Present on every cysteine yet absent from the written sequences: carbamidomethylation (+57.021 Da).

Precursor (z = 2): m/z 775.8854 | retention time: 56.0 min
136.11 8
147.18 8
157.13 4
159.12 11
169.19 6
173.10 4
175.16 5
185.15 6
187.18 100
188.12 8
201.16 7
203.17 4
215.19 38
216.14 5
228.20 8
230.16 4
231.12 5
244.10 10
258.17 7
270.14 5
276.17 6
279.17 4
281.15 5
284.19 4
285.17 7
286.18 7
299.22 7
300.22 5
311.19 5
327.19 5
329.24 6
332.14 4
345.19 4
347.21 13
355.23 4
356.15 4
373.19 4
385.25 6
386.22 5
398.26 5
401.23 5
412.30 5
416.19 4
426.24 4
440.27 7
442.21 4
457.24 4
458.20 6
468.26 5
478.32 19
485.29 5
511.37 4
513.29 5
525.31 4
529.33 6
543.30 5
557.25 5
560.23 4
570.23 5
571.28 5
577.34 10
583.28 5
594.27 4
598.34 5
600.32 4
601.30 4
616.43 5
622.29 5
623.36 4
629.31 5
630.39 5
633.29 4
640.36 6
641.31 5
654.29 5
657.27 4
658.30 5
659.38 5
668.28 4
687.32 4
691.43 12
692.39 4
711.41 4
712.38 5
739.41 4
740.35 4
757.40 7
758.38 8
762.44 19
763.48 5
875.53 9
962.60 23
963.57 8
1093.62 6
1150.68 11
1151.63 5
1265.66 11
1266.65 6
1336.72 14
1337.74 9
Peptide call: TLADGMSLANVMAEK
How sure: 0.99
Competing matches: none in contention
Monoisotopic mass: 1549.7480 Da
Precursor error: +5.3 ppm
Share of listed intensity explained: 50%
From protein: Mitochondrial SSU ribosomal protein (Tb11.02.0130, Q386Q7)
Location: 456-470
Taxon: Trypanosoma brucei
Residues whose order the peaks leave open: T1-L2
Identified fragments:
147.18 → y1
187.18 → a2
215.19 → b2
276.17 → y2
286.18 → b3
329.24 → y3-18
347.21 → y3
401.23 → b4
440.27 → b5-18
458.20 → b5
478.32 → y4
571.28 → b6-18
577.34 → y5
658.30 → b7-18
691.43 → y6
692.39 → y6 iso1
762.44 → y7
763.48 → y7 iso1
875.53 → y8
962.60 → y9
963.57 → y9 iso1
1093.62 → y10
1150.68 → y11
1151.63 → y11 iso1
1265.66 → y12
1266.65 → y12 iso1
1336.72 → y13
1337.74 → y13 iso1

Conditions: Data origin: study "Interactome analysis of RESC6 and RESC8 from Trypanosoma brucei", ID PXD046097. Species: Trypanosoma brucei. Protease used: trypsin. The peptide ions were fragmented by HCD; the mass spectrometer was Orbitrap Fusion Lumos. Fragment masses are of low resolution, good to about 0.5 m/z.